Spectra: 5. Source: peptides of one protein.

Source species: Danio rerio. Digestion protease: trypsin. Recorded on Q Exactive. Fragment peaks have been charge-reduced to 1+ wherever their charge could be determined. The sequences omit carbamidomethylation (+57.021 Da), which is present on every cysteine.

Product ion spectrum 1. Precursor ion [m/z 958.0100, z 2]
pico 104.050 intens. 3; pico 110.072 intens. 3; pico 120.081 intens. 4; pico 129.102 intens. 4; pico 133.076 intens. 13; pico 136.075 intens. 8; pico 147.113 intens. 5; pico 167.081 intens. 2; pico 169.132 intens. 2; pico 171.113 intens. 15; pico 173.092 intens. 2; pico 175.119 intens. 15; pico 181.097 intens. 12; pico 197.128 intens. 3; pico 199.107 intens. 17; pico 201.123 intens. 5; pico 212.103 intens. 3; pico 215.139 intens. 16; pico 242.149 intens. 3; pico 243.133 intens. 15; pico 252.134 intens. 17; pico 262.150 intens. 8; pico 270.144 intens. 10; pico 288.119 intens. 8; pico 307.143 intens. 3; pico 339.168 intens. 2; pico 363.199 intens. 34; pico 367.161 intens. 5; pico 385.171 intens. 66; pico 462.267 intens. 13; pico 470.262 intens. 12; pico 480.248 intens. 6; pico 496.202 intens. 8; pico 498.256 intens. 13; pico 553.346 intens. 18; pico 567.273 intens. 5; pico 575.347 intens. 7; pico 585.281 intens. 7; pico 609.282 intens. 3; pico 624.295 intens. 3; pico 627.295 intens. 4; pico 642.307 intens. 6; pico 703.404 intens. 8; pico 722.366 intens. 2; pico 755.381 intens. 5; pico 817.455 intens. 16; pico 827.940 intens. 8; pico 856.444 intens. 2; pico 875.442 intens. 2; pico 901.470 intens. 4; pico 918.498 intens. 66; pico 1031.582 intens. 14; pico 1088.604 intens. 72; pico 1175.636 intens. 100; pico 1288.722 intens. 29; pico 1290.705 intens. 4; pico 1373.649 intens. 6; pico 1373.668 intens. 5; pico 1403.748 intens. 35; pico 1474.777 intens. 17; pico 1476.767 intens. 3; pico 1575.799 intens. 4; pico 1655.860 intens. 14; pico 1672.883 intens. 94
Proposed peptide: IEPTADLSGITNQLVTSR (prob. 0.99)
Annotation: [(1175.636, "y11+"), (1672.883, "y16+"), (1088.604, "y10+"), (918.498, "y8+"), (385.171, "PTAD internal"), (1403.748, "y13+"), (363.199, "y3+"), (1288.722, "y12+"), (252.134, "PTA-H2O internal"), (199.107, "PT internal"), (1474.777, "y14+"), (817.455, "y7+"), (215.139, "a2+"), (171.113, "GI internal"), (243.133, "b2+"), (175.119, "y1+"), (1031.582, "y9+"), (1655.860, "y16-NH3+"), (462.267, "y4+"), (498.256, "PTADL internal"), (181.097, "PT-H2O internal"), (270.144, "PTA internal"), (262.150, "y2+"), (288.119, "TAD internal"), (827.940, "y16-H2O++"), (703.404, "y6+"), (575.347, "y5+"), (201.123, "LS internal"), (901.470, "y17++"), (627.295, "b6+"), (609.282, "b6-H2O+"), (242.149, "QL internal"), (173.092, "TA internal"), (722.366, "b7-H2O+")]

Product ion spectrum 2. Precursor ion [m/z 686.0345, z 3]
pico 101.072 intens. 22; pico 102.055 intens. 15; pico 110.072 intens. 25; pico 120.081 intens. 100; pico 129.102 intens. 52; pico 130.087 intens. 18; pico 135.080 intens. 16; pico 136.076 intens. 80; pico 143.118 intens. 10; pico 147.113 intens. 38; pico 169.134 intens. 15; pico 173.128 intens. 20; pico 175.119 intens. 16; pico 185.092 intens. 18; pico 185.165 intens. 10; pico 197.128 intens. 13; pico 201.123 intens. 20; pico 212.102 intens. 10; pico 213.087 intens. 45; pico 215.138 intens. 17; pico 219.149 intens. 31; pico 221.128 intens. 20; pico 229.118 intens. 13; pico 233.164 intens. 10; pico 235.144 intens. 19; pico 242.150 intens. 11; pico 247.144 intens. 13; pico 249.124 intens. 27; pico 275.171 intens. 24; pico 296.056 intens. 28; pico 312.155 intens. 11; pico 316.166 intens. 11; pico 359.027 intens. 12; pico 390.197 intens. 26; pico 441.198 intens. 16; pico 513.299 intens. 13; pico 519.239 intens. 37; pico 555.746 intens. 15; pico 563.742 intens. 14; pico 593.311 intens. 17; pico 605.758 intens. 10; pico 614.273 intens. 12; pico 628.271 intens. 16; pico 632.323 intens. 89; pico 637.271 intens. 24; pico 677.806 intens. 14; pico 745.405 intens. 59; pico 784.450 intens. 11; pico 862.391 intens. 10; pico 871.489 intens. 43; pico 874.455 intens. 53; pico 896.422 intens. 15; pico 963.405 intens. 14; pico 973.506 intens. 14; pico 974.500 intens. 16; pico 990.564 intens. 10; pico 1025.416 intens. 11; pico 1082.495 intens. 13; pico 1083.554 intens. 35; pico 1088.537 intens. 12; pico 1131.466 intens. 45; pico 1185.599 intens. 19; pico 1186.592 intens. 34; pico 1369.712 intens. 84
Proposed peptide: LKGDVLSASPDVEIIEDGAK (prob. 0.99)
Annotation: [(632.323, "y6+"), (745.405, "y7+"), (874.455, "y8+"), (129.102, "y1-H2O+"), (871.489, "b9+"), (147.113, "y1+"), (519.239, "y5+"), (1083.554, "b11+"), (390.197, "y4+"), (275.171, "y3+"), (201.123, "y2-NH3+"), (1185.599, "y11+"), (130.087, "y1-NH3+"), (593.311, "y11++"), (441.198, "PDVE internal"), (102.055, "imm(E)"), (973.506, "y9+"), (513.299, "b5+"), (1088.537, "y10+"), (784.450, "b8+"), (312.155, "PDV internal")]

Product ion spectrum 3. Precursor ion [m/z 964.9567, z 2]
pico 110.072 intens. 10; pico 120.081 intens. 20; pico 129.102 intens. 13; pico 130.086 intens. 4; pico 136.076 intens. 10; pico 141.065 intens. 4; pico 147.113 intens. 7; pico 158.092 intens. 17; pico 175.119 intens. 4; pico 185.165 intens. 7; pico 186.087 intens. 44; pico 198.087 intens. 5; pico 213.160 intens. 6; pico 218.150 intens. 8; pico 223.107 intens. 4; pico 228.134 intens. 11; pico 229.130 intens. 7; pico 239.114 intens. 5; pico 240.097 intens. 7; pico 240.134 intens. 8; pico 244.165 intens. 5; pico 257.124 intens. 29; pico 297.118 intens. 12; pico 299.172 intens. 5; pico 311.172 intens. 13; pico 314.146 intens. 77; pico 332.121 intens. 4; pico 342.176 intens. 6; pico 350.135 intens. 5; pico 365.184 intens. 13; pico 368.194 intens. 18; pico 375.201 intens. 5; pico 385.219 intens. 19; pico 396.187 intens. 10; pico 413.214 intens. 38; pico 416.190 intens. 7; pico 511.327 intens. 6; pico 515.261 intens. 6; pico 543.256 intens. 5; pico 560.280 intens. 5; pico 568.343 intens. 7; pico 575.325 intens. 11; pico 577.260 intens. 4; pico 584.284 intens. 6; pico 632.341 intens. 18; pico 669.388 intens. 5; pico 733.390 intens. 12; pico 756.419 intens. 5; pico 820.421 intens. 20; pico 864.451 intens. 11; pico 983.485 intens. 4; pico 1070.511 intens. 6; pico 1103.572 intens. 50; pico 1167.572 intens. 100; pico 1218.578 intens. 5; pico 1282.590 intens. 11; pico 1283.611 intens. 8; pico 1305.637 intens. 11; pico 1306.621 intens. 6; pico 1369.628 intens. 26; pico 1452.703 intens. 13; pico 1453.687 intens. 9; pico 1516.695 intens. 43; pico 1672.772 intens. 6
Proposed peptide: NAAGVFSDPSYSTGPIM(ox)AK (prob. 0.99)
Annotation: [(1167.572, "y11+"), (314.146, "b4+"), (1103.572, "y11-CH4SO+"), (186.087, "b2+"), (1516.695, "y14+"), (413.214, "b5+"), (257.124, "b3+"), (1369.628, "y13+"), (820.421, "y8+"), (120.081, "imm(F)"), (385.219, "a5+"), (632.341, "y6+"), (158.092, "a2+"), (1452.703, "y14-CH4SO+"), (129.102, "y1-H2O+"), (365.184, "y3+"), (297.118, "b4-NH3+"), (733.390, "y7+"), (1282.590, "y12+"), (228.134, "AGV internal"), (1305.637, "y13-CH4SO+"), (575.325, "y5+"), (396.187, "b5-NH3+"), (136.076, "imm(Y)"), (218.150, "y2+"), (240.097, "b3-NH3+"), (147.113, "y1+"), (229.130, "a3+"), (568.343, "y6-CH4SO+"), (1672.772, "y16+"), (1070.511, "y10+"), (584.284, "y11++"), (511.327, "y5-CH4SO+"), (375.201, "AGVF internal"), (299.172, "AAGV internal"), (669.388, "y7-CH4SO+"), (543.256, "b6-NH3+"), (756.419, "y8-CH4SO+"), (239.114, "b3-H2O+"), (560.280, "b6+"), (350.135, "FSD internal"), (983.485, "y9+"), (332.121, "FSD-H2O internal"), (130.086, "y1-NH3+")]

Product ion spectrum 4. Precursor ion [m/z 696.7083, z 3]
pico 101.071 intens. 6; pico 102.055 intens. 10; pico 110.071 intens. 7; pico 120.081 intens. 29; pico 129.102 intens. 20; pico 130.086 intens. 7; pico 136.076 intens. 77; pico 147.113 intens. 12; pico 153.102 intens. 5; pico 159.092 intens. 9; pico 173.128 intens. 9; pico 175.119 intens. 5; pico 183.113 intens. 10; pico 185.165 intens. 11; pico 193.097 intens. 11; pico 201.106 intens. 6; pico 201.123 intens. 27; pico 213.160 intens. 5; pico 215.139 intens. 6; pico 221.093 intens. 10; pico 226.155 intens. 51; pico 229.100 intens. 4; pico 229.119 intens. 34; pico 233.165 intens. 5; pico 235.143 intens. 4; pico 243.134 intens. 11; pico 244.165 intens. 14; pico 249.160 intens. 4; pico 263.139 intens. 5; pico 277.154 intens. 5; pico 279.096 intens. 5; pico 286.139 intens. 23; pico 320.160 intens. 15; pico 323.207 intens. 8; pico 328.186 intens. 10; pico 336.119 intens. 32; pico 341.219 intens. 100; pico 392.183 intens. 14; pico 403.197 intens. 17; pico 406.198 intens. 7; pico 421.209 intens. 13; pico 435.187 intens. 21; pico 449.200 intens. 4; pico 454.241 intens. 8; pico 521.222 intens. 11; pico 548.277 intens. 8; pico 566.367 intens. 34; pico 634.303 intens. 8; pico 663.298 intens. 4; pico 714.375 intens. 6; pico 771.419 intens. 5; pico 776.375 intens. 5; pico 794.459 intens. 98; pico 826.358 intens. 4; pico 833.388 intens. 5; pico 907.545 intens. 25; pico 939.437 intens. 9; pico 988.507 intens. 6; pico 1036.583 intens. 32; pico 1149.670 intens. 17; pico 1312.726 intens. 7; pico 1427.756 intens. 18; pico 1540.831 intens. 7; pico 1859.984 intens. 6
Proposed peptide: IDGYVIDYLELPMPKPPK (prob. 0.99)
Annotation: [(341.219, "y3+"), (794.459, "y7+"), (136.076, "imm(Y)"), (226.155, "y2-H2O+"), (229.119, "b2+"), (566.367, "y5+"), (336.119, "DGY internal"), (1036.583, "y9+"), (201.123, "a2+"), (907.545, "y8+"), (286.139, "b3+"), (435.187, "DGYV internal"), (129.102, "y1-H2O+"), (1427.756, "y12+"), (1149.670, "y10+"), (320.160, "GYV internal"), (244.165, "y2+"), (392.183, "IDY internal"), (421.209, "a4+"), (147.113, "y1+"), (193.097, "GY-CO internal"), (185.165, "VI-CO internal"), (243.134, "LE internal"), (521.222, "DYLE internal"), (102.055, "imm(E)"), (328.186, "VID internal"), (221.093, "GY internal"), (939.437, "b8+"), (323.207, "y3-H2O+"), (548.277, "b5+"), (130.086, "y1-NH3+"), (406.198, "YLE internal"), (1312.726, "y11+"), (1540.831, "y13+"), (215.139, "LE-CO internal"), (201.106, "PM-CO internal"), (1859.984, "y16+"), (714.375, "y12++"), (213.160, "VI internal"), (279.096, "DY internal"), (263.139, "YV internal"), (277.154, "YL internal"), (776.375, "b7+"), (249.160, "YL-CO internal"), (449.200, "b4+"), (229.100, "PM internal"), (235.143, "YV-CO internal")]

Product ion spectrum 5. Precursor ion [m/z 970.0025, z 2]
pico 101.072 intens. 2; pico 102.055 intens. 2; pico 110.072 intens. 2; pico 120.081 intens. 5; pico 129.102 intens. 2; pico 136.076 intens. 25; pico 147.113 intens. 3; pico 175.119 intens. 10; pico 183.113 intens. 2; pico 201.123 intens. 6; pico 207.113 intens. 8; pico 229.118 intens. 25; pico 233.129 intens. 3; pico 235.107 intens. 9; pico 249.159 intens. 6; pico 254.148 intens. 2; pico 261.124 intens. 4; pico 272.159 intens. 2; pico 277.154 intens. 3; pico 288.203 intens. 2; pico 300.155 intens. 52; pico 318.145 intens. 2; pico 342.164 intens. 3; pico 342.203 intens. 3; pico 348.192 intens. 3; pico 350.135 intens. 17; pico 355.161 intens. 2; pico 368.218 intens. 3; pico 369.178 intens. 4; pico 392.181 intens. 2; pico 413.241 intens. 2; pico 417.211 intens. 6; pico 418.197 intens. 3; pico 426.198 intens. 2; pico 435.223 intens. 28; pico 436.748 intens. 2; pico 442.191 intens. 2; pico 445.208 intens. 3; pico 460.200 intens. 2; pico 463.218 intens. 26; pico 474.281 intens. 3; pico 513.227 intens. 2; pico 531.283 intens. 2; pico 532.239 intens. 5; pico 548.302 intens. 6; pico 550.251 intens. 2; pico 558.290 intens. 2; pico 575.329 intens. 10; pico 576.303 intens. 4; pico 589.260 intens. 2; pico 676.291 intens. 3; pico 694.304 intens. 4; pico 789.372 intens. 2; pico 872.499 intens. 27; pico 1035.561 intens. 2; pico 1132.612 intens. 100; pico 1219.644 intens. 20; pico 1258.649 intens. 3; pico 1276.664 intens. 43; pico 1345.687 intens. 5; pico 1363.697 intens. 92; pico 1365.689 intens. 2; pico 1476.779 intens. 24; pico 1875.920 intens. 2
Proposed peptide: LDAYISGSPYPTVTWLR (prob. 0.99)
Annotation: [(1132.612, "y9+"), (1363.697, "y12+"), (300.155, "b3+"), (1276.664, "y11+"), (435.223, "a4+"), (872.499, "y7+"), (463.218, "b4+"), (229.118, "b2+"), (136.076, "imm(Y)"), (1476.779, "y13+"), (1219.644, "y10+"), (350.135, "DAY internal"), (575.329, "y4+"), (175.119, "y1+"), (235.107, "AY internal"), (207.113, "AY-CO internal"), (201.123, "a2+"), (249.159, "YI-CO internal"), (1345.687, "y12-H2O+"), (576.303, "b5+"), (261.124, "PY internal"), (277.154, "YI internal"), (474.281, "y3+"), (445.208, "b4-H2O+"), (1258.649, "y11-H2O+"), (233.129, "PY-CO internal"), (348.192, "AYI internal"), (288.203, "y2+"), (789.372, "b8-H2O+"), (272.159, "a3+"), (1035.561, "y8+"), (558.290, "b5-H2O+")]

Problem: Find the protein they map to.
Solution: Titin isoform X1 (ttn.1, A0AC58GHJ4).